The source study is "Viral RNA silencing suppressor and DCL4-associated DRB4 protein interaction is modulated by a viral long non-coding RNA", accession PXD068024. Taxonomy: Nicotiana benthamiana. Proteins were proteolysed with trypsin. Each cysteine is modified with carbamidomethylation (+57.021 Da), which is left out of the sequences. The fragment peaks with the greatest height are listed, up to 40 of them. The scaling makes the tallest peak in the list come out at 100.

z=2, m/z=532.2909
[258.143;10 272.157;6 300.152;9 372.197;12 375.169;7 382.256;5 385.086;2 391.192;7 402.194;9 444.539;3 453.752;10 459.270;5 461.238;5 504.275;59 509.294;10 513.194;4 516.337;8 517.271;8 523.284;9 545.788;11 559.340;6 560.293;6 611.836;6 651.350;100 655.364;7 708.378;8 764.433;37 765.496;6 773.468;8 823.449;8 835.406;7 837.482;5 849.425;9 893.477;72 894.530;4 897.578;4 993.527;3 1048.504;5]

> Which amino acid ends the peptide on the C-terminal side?
R = arginine.

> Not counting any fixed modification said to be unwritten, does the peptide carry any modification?
No, none to report.

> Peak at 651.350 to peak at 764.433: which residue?
Measured gap 113.083 versus residue mass 113.084: a match to leucine or isoleucine (L/I).

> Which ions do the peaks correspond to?
m/z 391.192: y3
m/z 504.275: y4
m/z 651.350: y5
m/z 764.433: y6
m/z 893.477: y7
m/z 300.152: b3
m/z 272.157: a3
m/z 523.284: precursor-H2O(2+)

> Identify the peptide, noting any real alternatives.
AVELFISER - 99%

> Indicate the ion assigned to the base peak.
m/z 651.350 is y5: the last 5 residues (FISER), charge 1+.